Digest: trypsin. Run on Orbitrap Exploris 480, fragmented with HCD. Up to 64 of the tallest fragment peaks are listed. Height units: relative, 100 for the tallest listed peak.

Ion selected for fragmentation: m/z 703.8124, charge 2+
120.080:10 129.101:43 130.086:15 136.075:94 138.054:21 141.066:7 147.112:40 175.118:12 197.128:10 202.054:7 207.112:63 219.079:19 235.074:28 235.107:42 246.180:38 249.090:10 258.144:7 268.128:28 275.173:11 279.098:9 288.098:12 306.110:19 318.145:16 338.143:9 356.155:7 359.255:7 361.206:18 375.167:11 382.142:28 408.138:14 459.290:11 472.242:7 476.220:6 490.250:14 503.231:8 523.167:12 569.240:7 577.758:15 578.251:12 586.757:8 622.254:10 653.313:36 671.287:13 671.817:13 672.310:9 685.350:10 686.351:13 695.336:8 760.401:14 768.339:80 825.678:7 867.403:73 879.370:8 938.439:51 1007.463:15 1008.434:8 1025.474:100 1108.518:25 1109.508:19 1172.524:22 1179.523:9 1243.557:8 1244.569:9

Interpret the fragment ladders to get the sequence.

For the precursor at m/z 703.8124 in charge state 2+, the neutral mass is 1405.610 Da.

y series read C-terminus first; origin at water plus a proton (19.018):
y1 147.112: +128.094 = K
y2 246.180: +99.068 = V
y3 361.206: +115.026 = D
y4 490.250: +129.044 = E
y5 653.313: +163.063 = Y
y6 768.339: +115.026 = D
y7 867.403: +99.064 = V
y8 938.439: +71.036 = A
y9 1025.474: +87.035 = S
y10 1172.524: +147.050 = M(+15.99)
y11 1243.557: +71.033 = A
Going from the last y ion to the whole peptide (MH+): 163.06 = Y

In the b series, reading runs from the N-terminus and begins at a proton (1.007):
b2 235.107: +234.100 = tentatively A + Y, or F + S, or H + P, order unknown
b3 382.142: +147.035 = M(+15.99)

Match: YAM(+15.99)SAVDYEDVK, calculated mass 1405.607 Da.

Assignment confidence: 99%
Marked peaks:
- y1-H2O, 129.101
- y1-NH3, 130.086
- imm. Y, 136.075
- y1, 147.112
- a2, 207.112
- internal AM(+15.99), 219.079
- internal M(+15.99)S, 235.074
- b2, 235.107
- y2, 246.180
- internal SAV, 258.144
- internal DY, 279.098
- internal AM(+15.99)S-H2O, 288.098
- internal AM(+15.99)S, 306.110
- b3-CH4SO, 318.145
- y3, 361.206
- b3, 382.142
- internal DYE, 408.138
- y4-H2O, 472.242
- y4, 490.250
- internal DYED, 523.167
- y10-H2O++, 577.758
- y10-NH3++, 578.251
- y10++, 586.757
- y5, 653.313
- y6, 768.339
- y7, 867.403
- y8, 938.439
- y9-H2O, 1007.463
- y9-NH3, 1008.434
- y9, 1025.474
- y10-CH4SO, 1108.518
- y10, 1172.524
- y11, 1243.557
- y11 M+1, 1244.569